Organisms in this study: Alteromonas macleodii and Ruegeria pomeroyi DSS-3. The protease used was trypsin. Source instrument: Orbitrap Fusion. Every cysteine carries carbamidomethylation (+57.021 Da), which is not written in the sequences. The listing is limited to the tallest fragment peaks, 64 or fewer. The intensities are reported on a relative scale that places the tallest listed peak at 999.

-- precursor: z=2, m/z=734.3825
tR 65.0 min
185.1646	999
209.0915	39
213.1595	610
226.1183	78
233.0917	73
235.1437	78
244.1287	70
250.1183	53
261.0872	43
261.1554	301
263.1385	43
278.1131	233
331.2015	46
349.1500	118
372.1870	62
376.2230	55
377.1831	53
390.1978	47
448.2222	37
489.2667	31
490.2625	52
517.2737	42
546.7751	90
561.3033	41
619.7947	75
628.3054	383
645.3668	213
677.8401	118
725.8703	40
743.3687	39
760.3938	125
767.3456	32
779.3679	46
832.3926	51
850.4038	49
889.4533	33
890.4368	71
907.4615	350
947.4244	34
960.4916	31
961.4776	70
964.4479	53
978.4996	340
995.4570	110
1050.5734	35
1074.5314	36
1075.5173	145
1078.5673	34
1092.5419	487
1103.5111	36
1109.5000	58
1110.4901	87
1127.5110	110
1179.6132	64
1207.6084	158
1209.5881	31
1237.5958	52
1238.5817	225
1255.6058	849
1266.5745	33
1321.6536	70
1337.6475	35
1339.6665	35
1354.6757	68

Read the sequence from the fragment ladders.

The precursor appears at m/z 734.3825 with charge 2+; its neutral mass is 1466.750 Da.

y ions read from the C-terminal end; the starting point is water plus a proton (19.018):
y2 261.1554: +242.1376 = a mass that would fit E + L/I, or K + N
y3 390.1978: +129.0424 = E
y4 489.2667: +99.0689 = V
y5 645.3668: +156.1001 = R
y6 760.3938: +115.0270 = D
y7 907.4615: +147.0677 = F
y8 978.4996: +71.0381 = A
y9 1092.5419: +114.0423 = N
y10 1255.6058: +163.0639 = Y
y11 1354.6757: +99.0699 = V
Spacing between the final y ion and MH+: 113.08 = L/I

Beginning at a proton (1.007), read the b ions from the N-terminus:
b2 213.1595: +212.1522 = a mass that would fit L/I + V
b3 376.2230: +163.0635 = Y
b4 490.2625: +114.0395 = N
b5 561.3033: +71.0408 = A
b? 1078.5673: +517.2640 = an open gap
b? 1207.6084: +129.0411 = E
b? 1321.6536: +114.0452 = N
Interval from the last b ion to the full peptide (MH+ less H2O): 128.09 = K

Match: IVYNAFDRVENK, calculated mass 1466.752 Da. Caveat: nothing in these steps tells L from I.

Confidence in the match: 0.99
Peak assignments: a2 185.1646 | b2 213.1595 | int(VY-CO) 235.1437 | y2-NH3 244.1287 | int(YN-CO) 250.1183 | y2 261.1554 | int(VY) 263.1385 | int(YN) 278.1131 | int(YNA) 349.1500 | y3-H2O 372.1870 | b3 376.2230 | int(VYN) 377.1831 | y3 390.1978 | y4 489.2667 | b4 490.2625 | y9²⁺ 546.7751 | b5 561.3033 | y10-NH3²⁺ 619.7947 | y10²⁺ 628.3054 | y5 645.3668 | y11²⁺ 677.8401 | p-NH3²⁺ 725.8703 | y6-NH3 743.3687 | y6 760.3938 | y7-H2O 889.4533 | y7-NH3 890.4368 | y7 907.4615 | y8-H2O 960.4916 | y8 978.4996 | a9 1050.5734 | y9-H2O 1074.5314 | y9-NH3 1075.5173 | b9 1078.5673 | y9 1092.5419 | a10 1179.6132 | b10 1207.6084 | y10-H2O 1237.5958 | y10-NH3 1238.5817 | y10 1255.6058 | b11 1321.6536 | y11-NH3 1337.6475 | y11 1354.6757